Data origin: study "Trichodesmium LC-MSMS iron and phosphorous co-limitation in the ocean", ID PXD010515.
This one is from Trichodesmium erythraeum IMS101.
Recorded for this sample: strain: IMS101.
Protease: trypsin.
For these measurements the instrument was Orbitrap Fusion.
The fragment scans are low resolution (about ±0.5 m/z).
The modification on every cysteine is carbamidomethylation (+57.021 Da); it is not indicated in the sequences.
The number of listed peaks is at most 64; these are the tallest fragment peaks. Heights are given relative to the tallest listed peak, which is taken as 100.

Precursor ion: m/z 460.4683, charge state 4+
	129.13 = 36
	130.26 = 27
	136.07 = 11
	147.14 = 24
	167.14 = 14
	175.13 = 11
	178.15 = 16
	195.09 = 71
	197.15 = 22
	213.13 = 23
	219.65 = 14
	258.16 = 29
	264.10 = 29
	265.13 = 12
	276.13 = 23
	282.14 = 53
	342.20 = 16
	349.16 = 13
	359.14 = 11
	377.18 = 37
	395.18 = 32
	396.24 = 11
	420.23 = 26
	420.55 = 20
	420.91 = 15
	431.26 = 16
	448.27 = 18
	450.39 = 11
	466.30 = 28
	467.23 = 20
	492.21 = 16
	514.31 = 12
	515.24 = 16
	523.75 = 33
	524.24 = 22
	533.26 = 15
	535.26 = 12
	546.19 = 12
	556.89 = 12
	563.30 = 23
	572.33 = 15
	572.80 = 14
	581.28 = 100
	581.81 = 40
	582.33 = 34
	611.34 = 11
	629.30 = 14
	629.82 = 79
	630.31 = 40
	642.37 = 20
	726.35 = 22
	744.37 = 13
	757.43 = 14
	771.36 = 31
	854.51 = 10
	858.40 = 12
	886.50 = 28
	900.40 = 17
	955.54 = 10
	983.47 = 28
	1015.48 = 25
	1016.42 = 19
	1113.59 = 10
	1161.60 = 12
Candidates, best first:
  GHSLADPDELRDQEEK: 99%
Modifications: none | Theoretical neutral mass: 1837.8442 Da | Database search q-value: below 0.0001 | Residues whose order the peaks leave open: G1-H2, E9-D12, Q13-E14
Annotated peaks:
- b6 or y9²⁺, 581.28
- y10²⁺, 629.82
- b2, 195.09
- b3, 282.14
- b4-H2O, 377.18
- y1-H2O, 129.13
- y8²⁺, 523.75
- b4, 395.18
- b3-H2O, 264.10
- y2-H2O, 258.16
- b5, 466.30
- y1, 147.14
- y2, 276.13
- b6-H2O, 563.30
- y10³⁺, 420.55
- b5-H2O, 448.27
- y7-NH3, 900.40
- y4, 533.26
- a2, 167.14
- y9, 1161.60
- b4+i, 396.24